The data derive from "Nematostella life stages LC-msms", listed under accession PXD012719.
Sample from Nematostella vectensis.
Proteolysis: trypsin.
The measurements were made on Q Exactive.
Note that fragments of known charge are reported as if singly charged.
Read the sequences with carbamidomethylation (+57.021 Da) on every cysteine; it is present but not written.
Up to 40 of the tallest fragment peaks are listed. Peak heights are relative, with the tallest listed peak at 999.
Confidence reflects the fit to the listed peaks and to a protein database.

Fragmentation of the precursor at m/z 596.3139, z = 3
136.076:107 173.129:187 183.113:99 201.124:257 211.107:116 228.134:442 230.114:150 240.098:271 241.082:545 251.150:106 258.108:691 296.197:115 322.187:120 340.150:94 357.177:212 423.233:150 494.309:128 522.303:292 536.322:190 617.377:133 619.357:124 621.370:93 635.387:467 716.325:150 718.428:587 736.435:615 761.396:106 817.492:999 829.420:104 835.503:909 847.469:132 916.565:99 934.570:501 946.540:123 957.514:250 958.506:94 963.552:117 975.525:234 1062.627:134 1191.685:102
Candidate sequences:
* VFLLGEEVALYDGAYK - 0.60
* none of these - 0.40
Neutral mass: 1785.920 Da
Marked peaks:
- 136.076: Y immonium
- 211.107: y4-NH3^2
- 716.325: y6
- 829.420: y7
- 958.506: b9